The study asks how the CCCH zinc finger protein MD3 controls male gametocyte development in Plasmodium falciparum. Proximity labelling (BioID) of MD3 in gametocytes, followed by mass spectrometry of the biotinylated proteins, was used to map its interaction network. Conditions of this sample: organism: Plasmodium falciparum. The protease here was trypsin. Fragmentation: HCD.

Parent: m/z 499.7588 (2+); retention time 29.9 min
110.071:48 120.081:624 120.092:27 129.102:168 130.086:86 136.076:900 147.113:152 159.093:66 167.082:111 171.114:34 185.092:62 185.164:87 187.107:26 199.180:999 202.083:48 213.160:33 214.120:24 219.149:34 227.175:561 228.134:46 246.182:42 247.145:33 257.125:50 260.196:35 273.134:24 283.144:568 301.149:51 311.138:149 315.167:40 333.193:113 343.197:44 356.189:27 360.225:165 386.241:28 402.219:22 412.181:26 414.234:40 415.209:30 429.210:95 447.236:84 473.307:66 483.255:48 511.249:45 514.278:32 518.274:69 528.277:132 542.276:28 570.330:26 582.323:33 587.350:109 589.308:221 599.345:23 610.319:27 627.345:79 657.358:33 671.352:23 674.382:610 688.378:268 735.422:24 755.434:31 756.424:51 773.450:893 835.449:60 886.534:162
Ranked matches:
1) YFVAANWK (confident)
Formula: C50H67N11O11
Error: +0.9 ppm
Share of listed intensity explained: 40%
Cleavages seen: 7 of 7
Ions assigned: {"120.081": "immonium F", "129.102": "y1-H2O", "130.086": "y1-NH3", "136.076": "immonium Y", "147.113": "y1", "159.093": "immonium W", "257.125": "internal AAN", "283.144": "a2", "311.138": "b2", "333.193": "y2", "447.236": "y3", "518.274": "y4", "589.308": "y5", "671.352": "y6-NH3", "688.378": "y6", "835.449": "y7"}
Likely also present: LLVSNLNVK [z=2] - b2 227.175, y2 246.182, y3 360.225, y4 473.307, y5 587.350, y6 674.382, y7 773.450, y8 886.534